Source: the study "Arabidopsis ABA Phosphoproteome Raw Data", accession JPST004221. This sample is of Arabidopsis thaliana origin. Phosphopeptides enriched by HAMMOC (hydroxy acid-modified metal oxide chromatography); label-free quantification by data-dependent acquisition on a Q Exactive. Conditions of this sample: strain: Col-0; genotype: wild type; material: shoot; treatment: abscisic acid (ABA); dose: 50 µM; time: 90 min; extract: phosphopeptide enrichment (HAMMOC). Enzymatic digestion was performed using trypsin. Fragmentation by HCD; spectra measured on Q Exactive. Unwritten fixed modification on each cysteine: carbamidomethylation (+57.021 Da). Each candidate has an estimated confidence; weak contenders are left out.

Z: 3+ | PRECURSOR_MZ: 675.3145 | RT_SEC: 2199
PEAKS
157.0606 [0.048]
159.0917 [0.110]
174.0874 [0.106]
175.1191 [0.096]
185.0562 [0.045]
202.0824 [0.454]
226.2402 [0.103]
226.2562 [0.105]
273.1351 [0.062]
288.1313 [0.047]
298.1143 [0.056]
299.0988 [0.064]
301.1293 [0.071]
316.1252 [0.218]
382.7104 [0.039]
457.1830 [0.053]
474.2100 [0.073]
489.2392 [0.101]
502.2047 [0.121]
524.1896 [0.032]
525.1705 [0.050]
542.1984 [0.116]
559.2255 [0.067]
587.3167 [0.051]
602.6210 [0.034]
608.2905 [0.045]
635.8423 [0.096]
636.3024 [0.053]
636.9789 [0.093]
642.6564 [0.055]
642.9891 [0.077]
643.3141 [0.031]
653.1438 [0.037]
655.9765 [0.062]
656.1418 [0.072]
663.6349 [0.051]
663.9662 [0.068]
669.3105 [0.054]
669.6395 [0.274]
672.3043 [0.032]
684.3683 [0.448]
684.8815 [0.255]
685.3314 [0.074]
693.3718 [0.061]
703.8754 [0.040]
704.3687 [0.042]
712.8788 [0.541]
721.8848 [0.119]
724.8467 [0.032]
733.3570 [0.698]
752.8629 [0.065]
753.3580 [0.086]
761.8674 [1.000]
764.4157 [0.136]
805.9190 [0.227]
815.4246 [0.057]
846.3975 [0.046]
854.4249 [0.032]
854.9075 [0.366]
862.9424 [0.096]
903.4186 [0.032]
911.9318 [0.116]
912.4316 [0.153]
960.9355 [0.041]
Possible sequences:
1) NSNWGPPPSRS(ph)PNQHIR: 0.85
2) NSNWGPPPS(ph)RSPNQHIR: 0.15
Modified residues: phosphorylation on S11
Formula: C83H127N30O28P
Error: +2.1 ppm
Share of listed intensity explained: 79%
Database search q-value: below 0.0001
Measured neutral mass: 2022.922 Da
Stretches of unproven order: N1-S2, P8-S11, P12-I16
Peaks accounted for (first sequence): 159.0917 immonium W; 174.0874 a2; 175.1191 y1; 185.0562 b2-NH3; 202.0824 b2; 273.1351 int NW-CO; 288.1313 a3; 298.1143 b3-H2O; 299.0988 b3-NH3; 301.1293 int NW; 316.1252 b3; 382.7104 y6^2; 474.2100 a4; 502.2047 b4; 542.1984 b5-NH3; 559.2255 b5; 587.3167 y10-H3PO4^2; 608.2905 y15^3; 635.8423 y11-H3PO4^2; 636.3024 y10^2; 642.6564 parent-H3PO4^3; 642.9891 parent-H3PO4^3 M+1; 669.3105 parent-H2O^3; 669.6395 parent-NH3^3; 684.3683 y12-H3PO4^2; 712.8788 y13-H3PO4^2; 724.8467 y12-NH3^2; 733.3570 y12^2; 752.8629 y13-H2O^2; 753.3580 y13-NH3^2; 761.8674 y13^2; 764.4157 y6; 805.9190 y14-H3PO4^2; 846.3975 y14-NH3^2; 854.9075 y14^2; 862.9424 y15-H3PO4^2; 903.4186 y15-NH3^2; 911.9318 y15^2; 912.4316 y15^2 M+1